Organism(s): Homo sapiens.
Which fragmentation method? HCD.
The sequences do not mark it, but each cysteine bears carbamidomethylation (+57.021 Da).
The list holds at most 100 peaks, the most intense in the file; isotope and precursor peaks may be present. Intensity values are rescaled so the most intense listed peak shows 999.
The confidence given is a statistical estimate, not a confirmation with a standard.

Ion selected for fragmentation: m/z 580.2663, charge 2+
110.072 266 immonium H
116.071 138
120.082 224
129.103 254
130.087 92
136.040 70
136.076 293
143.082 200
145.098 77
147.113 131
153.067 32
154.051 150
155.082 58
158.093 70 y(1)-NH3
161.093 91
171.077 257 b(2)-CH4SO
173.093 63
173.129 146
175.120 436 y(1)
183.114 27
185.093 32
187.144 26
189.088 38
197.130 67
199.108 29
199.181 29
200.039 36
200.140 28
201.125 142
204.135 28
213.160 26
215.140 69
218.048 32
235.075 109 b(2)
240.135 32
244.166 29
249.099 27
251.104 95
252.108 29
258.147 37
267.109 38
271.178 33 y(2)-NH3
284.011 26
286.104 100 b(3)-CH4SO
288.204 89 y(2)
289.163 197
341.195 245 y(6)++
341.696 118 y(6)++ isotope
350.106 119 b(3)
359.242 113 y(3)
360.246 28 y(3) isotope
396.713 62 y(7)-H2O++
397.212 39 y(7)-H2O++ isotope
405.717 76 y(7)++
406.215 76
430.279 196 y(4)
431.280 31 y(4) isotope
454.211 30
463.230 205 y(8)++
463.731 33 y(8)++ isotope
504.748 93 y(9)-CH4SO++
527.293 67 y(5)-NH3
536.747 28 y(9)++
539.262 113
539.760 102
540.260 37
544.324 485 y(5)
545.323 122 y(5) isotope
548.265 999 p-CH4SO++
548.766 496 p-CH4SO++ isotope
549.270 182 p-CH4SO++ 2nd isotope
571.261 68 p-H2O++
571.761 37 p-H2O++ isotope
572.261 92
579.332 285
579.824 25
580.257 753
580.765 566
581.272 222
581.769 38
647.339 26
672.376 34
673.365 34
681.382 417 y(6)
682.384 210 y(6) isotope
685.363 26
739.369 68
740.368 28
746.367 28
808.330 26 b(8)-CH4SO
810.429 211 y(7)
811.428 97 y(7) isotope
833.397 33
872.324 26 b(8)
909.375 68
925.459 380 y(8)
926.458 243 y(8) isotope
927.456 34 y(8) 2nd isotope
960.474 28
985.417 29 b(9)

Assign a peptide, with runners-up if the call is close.
SM[Oxidation]DEHNAALR (very strong)

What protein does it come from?
G-protein coupled receptor family C group 5 member B (GPRC5B, Q9NZH0), residues 337 to 346.

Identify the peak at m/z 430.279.
Ion y(4) is the peak at m/z 430.279: the last 4 residues (AALR), charge 1+.